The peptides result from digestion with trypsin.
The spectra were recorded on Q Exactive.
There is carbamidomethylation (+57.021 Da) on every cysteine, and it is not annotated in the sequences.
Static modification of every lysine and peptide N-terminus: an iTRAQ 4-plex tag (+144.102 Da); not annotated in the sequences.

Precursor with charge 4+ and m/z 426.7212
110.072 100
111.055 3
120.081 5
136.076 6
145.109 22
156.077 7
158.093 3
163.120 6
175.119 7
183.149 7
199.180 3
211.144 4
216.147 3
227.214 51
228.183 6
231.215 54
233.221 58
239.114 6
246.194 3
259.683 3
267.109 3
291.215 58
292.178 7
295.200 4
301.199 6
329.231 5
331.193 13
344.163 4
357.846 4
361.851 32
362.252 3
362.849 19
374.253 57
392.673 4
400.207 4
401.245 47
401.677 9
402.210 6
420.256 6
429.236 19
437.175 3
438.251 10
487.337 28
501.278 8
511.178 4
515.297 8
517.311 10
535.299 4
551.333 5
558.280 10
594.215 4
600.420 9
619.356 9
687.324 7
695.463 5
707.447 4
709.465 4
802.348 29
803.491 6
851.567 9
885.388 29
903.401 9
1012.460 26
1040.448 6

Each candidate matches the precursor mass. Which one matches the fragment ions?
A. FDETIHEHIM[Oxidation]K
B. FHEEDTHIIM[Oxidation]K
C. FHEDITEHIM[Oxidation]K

B

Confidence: 99%
Annotation: immonium H 110.072; immonium F 120.081; intact tag 145.109; y1+ 291.215; b1+ 292.178; b4++ 344.163; y2-CH4SO+ 374.253; b5-H2O++ 392.673; y5++ 401.245; b5++ 401.677; b2+ 429.236; y2+ 438.251; y3-CH4SO+ 487.337; internal HEED 511.178; y3+ 551.333; b3+ 558.280; y4-CH4SO+ 600.420; b4+ 687.324; b5+ 802.348; b6-H2O+ 885.388; b6+ 903.401; a7+ 1012.460; b7+ 1040.448